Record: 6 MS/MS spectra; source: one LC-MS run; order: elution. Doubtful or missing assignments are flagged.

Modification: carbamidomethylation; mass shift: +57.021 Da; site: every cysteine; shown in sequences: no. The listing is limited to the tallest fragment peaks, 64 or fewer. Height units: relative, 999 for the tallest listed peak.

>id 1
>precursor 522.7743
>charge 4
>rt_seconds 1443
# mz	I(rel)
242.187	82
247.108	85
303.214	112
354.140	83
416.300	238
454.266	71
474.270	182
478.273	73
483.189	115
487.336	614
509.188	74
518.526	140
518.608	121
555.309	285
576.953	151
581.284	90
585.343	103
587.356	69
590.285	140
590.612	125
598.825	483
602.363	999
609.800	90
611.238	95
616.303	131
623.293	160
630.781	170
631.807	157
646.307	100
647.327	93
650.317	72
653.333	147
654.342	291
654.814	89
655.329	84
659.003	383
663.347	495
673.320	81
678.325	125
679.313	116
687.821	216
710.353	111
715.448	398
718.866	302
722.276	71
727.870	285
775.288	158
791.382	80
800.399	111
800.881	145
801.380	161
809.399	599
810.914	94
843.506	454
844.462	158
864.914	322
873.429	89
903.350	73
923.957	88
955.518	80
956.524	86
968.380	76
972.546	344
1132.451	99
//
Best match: LKTQYEESHEQIDALRK (75%)
Neutral mass: 2087.068 Da
Assignments:
y5: 602.363
y4: 487.336
y13^2+: 809.399
y11^2+: 663.347
y10^2+: 598.825
y7: 843.506
y6: 715.448
y16^3+: 659.003
y8: 972.546
y14-NH3^2+: 864.914
y12-H2O^2+: 718.866
y11-H2O^2+: 654.342
y9^2+: 555.309
y12^2+: 727.870
y3: 416.300
b13^2+: 801.380
b10^2+: 623.293
y13-NH3^2+: 800.881
y15^3+: 616.303
y2: 303.214
y13-H2O^2+: 800.399
y5-NH3: 585.343
y14^2+: 873.429
y15^2+: 923.957
y8-NH3 13C: 956.524
ESH internal: 354.140
b2: 242.187
y8-NH3: 955.518
YEES internal: 509.188
b4-NH3: 454.266

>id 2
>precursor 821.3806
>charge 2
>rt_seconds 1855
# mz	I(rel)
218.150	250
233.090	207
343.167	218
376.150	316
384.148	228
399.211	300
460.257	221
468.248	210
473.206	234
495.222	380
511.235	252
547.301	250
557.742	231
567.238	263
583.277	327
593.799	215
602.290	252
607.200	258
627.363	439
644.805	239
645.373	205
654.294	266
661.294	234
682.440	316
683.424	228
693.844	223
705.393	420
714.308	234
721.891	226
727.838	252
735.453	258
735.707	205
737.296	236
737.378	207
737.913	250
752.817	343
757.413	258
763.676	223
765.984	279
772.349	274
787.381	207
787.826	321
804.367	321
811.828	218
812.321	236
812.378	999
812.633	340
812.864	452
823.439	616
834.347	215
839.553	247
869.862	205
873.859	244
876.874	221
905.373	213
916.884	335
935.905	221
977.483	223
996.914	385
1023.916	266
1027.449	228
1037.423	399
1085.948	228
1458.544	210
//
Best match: AYGESVHDQWSYAK at M+1 (25%)
Neutral mass: 1640.747 Da (M+1 peak)
Assignments:
y2: 218.150
y4: 468.248

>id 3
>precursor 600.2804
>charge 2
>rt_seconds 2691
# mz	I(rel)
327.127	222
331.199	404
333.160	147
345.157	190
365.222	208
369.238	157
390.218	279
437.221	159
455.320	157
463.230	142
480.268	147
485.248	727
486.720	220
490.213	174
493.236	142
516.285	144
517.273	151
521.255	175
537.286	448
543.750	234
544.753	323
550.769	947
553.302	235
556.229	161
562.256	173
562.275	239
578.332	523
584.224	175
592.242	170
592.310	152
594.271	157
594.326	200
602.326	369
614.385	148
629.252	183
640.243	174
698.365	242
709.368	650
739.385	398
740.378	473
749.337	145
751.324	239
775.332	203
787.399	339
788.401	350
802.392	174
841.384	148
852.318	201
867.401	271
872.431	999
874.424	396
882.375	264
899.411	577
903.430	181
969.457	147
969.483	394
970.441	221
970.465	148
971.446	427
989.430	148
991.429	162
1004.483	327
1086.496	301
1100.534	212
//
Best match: NDPYMVNFAK at M+1 (95%)
Backbone bonds with an ion: 5 of 9
Neutral mass: 1198.546 Da (M+1 peak)
Assignments:
y7: 872.431
y8^2+: 485.248
y6: 709.368
y5: 578.332
y8: 969.483
b3: 327.127
y3: 365.222
MVN internal: 345.157

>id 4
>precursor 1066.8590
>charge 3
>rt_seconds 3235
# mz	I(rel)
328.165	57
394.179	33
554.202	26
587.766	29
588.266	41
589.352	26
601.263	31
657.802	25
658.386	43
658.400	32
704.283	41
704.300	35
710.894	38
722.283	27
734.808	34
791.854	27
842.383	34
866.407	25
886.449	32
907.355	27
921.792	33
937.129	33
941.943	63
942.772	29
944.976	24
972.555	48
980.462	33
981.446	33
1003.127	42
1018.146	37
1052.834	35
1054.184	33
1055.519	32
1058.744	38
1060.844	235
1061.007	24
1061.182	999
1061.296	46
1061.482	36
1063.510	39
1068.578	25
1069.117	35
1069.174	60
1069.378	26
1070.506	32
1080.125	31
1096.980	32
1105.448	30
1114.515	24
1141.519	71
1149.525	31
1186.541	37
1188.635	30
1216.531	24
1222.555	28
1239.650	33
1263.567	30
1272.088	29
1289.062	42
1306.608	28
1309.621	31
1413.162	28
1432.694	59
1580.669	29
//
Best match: QHAGPDDADRHVGD[Methyl]LGNVQTDGSGVVNVNIK (15%); else QHAGPDDADRHVGDLGNVQTD[Methyl]GSGVVNVNIK (15%); else QHAGPDDADR[Methyl]HVGDLGNVQTDGSGVVNVNIK (5%)
The site of the modification is ambiguous.
Neutral mass: 3197.555 Da
Assignments for the first candidate:
precursor-NH3^3+: 1061.182
precursor-H2O^3+: 1060.844
b14-NH3^2+: 734.808
y24^2+: 1239.650
b26^2+: 1306.608
b28^2+: 1413.162
b9: 907.355

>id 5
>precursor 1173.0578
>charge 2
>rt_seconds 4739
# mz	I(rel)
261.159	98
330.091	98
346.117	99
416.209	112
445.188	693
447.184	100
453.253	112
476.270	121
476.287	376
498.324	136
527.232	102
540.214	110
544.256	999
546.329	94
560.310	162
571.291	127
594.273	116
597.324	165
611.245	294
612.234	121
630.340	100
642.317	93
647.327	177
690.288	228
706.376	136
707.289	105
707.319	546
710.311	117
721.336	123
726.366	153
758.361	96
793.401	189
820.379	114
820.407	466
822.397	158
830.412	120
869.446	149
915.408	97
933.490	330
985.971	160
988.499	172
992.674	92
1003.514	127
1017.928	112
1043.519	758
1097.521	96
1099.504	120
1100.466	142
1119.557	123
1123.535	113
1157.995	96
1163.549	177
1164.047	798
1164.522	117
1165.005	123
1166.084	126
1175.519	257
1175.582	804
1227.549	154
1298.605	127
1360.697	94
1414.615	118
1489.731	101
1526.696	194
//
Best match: CNAVVYIIDAQDDYSESILR at M+1 (45%); else CNAVVYIIDAQ[Deamidated]DDYSESILR (10%)
Deamidation and a 13C precursor both add about 1 Da.
Neutral mass: 2344.101 Da (M+1 peak)
Assignments for the first candidate:
b5: 544.256
precursor-NH3^2+: 1164.047
b4: 445.188
b6: 707.319
b7: 820.407
b8: 933.490
b6-NH3: 690.288
precursor-H2O^2+: 1163.549
b10: 1119.557
b5-NH3: 527.232
b3: 346.117
y9: 1097.521

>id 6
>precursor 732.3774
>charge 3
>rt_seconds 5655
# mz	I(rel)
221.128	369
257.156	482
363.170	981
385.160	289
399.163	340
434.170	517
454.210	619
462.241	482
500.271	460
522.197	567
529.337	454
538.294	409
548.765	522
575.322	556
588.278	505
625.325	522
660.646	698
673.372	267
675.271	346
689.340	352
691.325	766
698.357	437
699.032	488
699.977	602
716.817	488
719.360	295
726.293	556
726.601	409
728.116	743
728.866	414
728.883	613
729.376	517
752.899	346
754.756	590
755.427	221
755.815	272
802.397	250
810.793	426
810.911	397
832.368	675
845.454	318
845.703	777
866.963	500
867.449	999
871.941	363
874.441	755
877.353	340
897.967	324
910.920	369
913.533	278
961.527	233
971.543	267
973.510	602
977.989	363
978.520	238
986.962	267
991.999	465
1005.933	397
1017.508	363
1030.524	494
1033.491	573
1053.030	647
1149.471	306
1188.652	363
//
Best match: TFNVIYHMLNDIKDELTK at M+1 (85%)
Backbone bonds with an ion: 8 of 17
Neutral mass: 2194.110 Da (M+1 peak)
Assignments:
b3: 363.170
y12^2+: 728.883
y16^2+: 973.510
b5: 575.322
y5-NH3: 588.278
y14^2+: 866.963
b4: 462.241
y9^2+: 538.294
a2: 221.128
y10: 1188.652
y8: 961.527

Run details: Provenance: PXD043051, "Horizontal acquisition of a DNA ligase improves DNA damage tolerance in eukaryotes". Species: Adineta vaga. The sample: material: whole animal soluble protein extract. Digestion enzyme: trypsin. Instrument: timsTOF Pro.